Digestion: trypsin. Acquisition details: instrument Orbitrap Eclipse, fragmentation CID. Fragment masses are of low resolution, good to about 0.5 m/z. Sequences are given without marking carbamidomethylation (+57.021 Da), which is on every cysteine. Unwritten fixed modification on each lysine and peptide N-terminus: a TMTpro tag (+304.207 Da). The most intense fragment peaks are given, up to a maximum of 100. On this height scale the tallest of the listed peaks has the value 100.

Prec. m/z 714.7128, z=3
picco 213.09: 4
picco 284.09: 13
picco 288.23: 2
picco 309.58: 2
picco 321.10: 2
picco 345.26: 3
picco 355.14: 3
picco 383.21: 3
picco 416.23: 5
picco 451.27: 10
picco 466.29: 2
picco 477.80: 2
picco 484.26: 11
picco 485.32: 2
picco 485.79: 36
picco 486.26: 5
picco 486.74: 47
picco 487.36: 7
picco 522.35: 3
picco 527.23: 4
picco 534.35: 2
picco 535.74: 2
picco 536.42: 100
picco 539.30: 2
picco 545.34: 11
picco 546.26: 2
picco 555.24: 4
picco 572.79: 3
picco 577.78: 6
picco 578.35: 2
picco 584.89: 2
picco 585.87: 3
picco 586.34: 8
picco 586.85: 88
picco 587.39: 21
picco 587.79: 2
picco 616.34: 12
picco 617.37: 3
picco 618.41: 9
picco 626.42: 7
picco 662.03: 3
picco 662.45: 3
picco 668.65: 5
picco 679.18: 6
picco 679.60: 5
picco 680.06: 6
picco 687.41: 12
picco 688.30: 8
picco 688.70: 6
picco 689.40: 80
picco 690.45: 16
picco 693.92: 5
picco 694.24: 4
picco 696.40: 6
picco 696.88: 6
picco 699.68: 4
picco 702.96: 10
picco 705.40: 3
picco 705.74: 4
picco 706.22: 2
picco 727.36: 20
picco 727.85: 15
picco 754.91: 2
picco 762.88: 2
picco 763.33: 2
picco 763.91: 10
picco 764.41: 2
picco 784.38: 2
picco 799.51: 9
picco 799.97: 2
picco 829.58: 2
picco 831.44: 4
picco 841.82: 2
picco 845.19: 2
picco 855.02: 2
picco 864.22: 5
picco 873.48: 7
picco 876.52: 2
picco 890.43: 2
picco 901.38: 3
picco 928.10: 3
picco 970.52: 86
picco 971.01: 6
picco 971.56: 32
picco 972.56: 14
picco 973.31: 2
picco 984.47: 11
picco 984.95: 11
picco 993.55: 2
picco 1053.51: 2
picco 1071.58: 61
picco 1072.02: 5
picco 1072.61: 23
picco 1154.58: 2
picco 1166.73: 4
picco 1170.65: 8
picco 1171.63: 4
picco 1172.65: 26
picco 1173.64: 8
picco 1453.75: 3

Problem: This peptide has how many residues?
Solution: The peptide is 19 residues long.

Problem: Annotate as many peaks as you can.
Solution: 288.23 (y2), 416.23 (y3), 545.34 (y4), 616.34 (y5), 687.41 (y6), 873.48 (y7), 970.52 (y8), 485.79 (y8++), 1170.65 (y10), 585.87 (y10++), 1453.75 (y13), 727.36 (y13++), 618.41 (b5), 689.40 (b6), 451.27 (b8++), 486.74 (b9++), 1172.65 (b11), 586.85 (b11++), 763.91 (b14++), 799.51 (b15++), 928.10 (b17++), 984.47 (b18++), 477.80 (b9-H2O++), 536.42 (y9++ or b10++), 1071.58 (y9 or b10), 546.26 (y4 iso1), 617.37 (y5 iso1), 690.45 (b6 iso1), 1171.63 (y10 iso1), 1173.64 (b11 iso1)

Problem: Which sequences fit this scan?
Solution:
1. GAGGAAPDAVTPWAAEQLR (99%)

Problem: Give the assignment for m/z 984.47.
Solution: The ion observed at m/z 984.47 is b18++. It represents the first 18 residues (GAGGAAPDAVTPWAAEQL), charge 2+.

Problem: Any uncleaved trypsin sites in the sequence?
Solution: No missed cleavages.